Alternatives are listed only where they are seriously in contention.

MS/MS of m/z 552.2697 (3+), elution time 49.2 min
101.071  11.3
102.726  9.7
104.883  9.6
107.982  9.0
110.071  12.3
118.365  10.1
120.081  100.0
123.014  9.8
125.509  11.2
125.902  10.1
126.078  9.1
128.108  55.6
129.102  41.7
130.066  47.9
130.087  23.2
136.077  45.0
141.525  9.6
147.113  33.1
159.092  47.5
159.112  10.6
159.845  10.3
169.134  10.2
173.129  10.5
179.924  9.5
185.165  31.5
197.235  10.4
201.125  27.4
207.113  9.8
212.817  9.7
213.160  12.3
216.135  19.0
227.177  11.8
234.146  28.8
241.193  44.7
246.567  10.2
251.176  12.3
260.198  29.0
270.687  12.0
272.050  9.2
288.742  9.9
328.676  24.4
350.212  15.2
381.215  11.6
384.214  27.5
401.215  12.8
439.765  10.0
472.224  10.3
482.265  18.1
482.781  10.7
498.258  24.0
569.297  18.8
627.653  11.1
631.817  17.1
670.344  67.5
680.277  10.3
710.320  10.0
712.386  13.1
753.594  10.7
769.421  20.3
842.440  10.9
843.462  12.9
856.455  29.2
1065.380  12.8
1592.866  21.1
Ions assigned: 120.081 Imm-F, 670.344 y6, 128.108 a1, 159.092 Imm-W, 241.193 a2, 129.102 y1-H2O, 147.113 y1, 234.146 y2, 384.214 b3, 201.125 int. VT, 498.258 b4, 130.087 y1-NH3, 216.135 y2-H2O, 569.297 y5, 482.265 y4, 251.176 b2-H2O, 381.215 y3, 173.129 int. VT-CO
Proposed sequence: (ac)-LLDNWDSVTSTFSK (very strong)
Modified residues: acetylation on the N-terminus
Chemical formula: C74H111N17O26
Calculated monoisotopic mass: 1653.7886 Da
Mass error: -0.8 ppm
Matched intensity: 48%
Bond coverage: 8 of 13
Source protein: Apolipoprotein A-I (APOA1, P02647)
Species: Homo sapiens

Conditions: Species sampled: Homo sapiens. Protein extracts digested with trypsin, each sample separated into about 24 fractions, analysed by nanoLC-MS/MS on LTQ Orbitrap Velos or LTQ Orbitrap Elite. Proteins were subjected to digestion with trypsin. Precursor fragmentation: HCD.